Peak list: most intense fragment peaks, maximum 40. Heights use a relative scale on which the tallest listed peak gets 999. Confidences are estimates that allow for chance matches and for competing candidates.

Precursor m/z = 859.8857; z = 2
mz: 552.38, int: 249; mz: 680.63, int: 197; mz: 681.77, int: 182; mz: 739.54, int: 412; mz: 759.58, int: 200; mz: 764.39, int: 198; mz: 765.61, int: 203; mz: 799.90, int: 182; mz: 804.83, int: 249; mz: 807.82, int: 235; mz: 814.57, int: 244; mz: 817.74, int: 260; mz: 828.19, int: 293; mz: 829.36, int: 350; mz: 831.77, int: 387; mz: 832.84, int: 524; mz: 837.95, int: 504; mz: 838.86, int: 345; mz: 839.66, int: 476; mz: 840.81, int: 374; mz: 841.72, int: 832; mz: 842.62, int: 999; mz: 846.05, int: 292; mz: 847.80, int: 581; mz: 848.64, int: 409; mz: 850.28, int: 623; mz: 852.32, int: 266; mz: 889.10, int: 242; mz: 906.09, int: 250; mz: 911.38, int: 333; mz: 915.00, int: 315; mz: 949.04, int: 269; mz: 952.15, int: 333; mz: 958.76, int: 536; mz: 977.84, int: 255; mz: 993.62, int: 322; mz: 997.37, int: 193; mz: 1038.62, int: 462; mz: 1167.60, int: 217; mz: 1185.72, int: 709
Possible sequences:
  AGIYEFWNWFDDR (90%)
Elemental formula: C83H103N19O22; Mass error: +2.5 ppm; Explained intensity: 16%; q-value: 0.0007; Protein: dolichyl-diphosphooligosaccharide--protein glycotransferase (STT3A, D8SK97); Location: 75-87; Organism: Selaginella moellendorffii; Precursor neutral mass: 1717.757 Da; Residues the ladder does not order: A1-I3, Y4-E5, N8-W9, F10-R13
Labelled peaks: 1185.72 y8+; 1038.62 y7+; 739.54 y10++; 852.32 y6+; 552.38 y4+; 1167.60 b9+

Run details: The biological material was derived from Selaginella moellendorffii. The sample was digested using trypsin. Acquisition instrument: Orbitrap Fusion Lumos. Fragments were measured at unit resolution, so match them within 0.5 m/z.